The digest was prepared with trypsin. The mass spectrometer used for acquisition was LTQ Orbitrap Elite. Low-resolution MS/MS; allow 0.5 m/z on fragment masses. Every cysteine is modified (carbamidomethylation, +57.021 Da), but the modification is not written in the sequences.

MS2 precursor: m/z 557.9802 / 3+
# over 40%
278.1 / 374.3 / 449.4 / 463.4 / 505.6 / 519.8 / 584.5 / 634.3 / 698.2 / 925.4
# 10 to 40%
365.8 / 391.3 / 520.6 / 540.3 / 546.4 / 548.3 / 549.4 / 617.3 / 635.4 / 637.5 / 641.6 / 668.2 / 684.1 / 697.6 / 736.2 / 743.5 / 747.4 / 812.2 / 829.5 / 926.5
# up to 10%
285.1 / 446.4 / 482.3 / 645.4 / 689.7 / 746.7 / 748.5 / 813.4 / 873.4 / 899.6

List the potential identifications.
AFAHITGGGLLENIPR[Label:13C(6)]
Match probability: 0.99

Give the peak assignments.
y2 278.1, y6^2 or y3-NH3 374.3, y3 391.3, b10^2 463.4, b11^2 519.8, b5 540.3, b12^2 584.5, y5-NH3 617.3, y5 634.3, y5 M+1 635.4, b13^2 641.6, b7 or b14^2 698.2, b15^2 746.7, y6 747.4, y6 M+1 748.5, b9 812.2, b9 M+1 813.4, y8-H2O 899.6, b10 925.4, b10 M+1 926.5

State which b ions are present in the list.
b5, b9, b10, b11, b12, b13 and b15.

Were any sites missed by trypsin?
No missed cleavages.